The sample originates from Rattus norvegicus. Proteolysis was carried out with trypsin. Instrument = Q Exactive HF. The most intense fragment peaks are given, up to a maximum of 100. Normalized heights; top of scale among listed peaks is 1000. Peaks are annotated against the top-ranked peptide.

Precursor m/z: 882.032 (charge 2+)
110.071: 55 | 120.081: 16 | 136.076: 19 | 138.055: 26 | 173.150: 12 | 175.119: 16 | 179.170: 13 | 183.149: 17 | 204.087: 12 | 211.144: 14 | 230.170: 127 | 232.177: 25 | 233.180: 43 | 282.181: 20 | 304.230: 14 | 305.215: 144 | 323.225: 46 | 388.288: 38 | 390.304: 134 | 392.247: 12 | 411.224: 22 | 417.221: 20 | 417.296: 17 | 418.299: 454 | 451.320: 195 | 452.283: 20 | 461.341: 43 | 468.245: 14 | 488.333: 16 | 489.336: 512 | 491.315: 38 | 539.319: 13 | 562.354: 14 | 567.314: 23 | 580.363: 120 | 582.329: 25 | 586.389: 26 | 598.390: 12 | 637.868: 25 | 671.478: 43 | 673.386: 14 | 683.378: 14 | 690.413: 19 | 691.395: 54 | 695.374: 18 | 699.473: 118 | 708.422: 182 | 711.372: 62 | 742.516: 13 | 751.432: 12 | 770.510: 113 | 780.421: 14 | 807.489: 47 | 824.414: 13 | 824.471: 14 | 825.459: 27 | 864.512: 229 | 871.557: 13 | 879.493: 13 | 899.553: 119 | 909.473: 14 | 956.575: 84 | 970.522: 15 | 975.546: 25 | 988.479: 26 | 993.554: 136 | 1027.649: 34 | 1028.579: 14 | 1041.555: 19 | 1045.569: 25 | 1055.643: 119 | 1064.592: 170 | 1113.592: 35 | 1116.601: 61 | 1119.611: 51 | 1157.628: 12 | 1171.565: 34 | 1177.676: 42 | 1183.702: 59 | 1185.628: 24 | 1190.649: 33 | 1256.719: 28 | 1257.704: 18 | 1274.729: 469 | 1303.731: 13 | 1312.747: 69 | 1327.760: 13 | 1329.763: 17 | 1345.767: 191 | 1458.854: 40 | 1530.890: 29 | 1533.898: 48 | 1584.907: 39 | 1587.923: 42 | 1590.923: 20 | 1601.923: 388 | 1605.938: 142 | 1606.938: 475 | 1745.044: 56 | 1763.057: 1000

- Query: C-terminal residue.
  Lysine [K].

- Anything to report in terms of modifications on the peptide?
  Yes, record a TMTpro tag on the N-terminus and a TMTpro tag on K11.

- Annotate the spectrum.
  y1 451.320; y2 580.363; y3 708.422; y4 807.489; y5 864.512; y6 993.554; y7 1064.592; y8 1177.676; y9 1274.729; y9²⁺ 637.868; y10 1345.767; y10²⁺ 673.386; b1 418.299; b2 489.336; b3 586.389; b4 699.473; b5 770.510; b6 899.553; b7 956.575; b8 1055.643; b9 1183.702; b10 1312.747; y2-H2O 562.354; y3-H2O 690.413; y3-NH3 691.395; y6-H2O 975.546; y9-H2O 1256.719; y9-NH3 1257.704; y10-H2O 1327.760; a1 390.304; a2 461.341; a4 671.478; a5 742.516; a6 871.557; a8 1027.649; prec 1763.057; int(PL-CO) 183.149; int(PL) 211.144; int(APL) 282.181; int(PLAE) 411.224; int(PLAEG) 468.245; int(PLAEGV) 567.314; intact tag 305.215

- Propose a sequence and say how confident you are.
  (+304.21)-LAPLAEGVQEK(+304.21) (prob. 99%)